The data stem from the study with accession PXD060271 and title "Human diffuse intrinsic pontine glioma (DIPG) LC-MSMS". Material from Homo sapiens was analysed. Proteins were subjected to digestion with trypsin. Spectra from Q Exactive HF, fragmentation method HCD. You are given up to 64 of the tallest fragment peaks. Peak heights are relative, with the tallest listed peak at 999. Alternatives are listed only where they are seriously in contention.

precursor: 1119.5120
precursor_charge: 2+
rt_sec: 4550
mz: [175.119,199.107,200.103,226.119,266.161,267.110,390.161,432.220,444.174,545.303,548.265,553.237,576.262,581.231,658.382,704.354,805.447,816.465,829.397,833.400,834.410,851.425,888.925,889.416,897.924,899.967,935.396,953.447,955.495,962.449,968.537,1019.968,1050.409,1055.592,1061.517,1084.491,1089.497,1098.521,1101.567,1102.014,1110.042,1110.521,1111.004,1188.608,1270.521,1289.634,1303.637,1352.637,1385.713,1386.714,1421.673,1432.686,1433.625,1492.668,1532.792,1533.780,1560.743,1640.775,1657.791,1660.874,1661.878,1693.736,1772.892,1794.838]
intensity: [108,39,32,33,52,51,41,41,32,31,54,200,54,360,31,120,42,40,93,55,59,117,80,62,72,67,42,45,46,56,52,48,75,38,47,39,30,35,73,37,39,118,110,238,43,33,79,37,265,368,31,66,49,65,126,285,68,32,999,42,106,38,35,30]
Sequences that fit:
* AQDEHPQEDGYYFLLQER (confident)
Formula: C99H140N26O34
Precursor error: +3.1 ppm
Matched intensity: 57%
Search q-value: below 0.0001
Protein's organism: Homo sapiens
Observed mass: 2237.009 Da
Order taken from the database: A1-Q2, G10-Y11, Q16-E17
Fragment matches: y1 at 175.119, b2 at 200.103, int PQ at 226.119, int EH at 267.110, y3 at 432.220, b4 at 444.174, y4 at 545.303, a5 at 553.237, b5 at 581.231, y5 at 658.382, y6 at 805.447, y13(2+) at 829.397, y14-18(2+) at 888.925, y14-17(2+) at 889.416, y14(2+) at 897.924, b8 at 935.396, y15-18(2+) at 953.447, y15(2+) at 962.449, y7 at 968.537, y16(2+) at 1019.968, b9 at 1050.409, prec-18(2+) at 1110.521, prec-17(2+) at 1111.004, y9 at 1188.608, b11 at 1270.521, y10 at 1303.637, y11 at 1432.686, y12 at 1560.743, y13-17 at 1640.775, y13 at 1657.791, b14 at 1693.736, y14 at 1794.838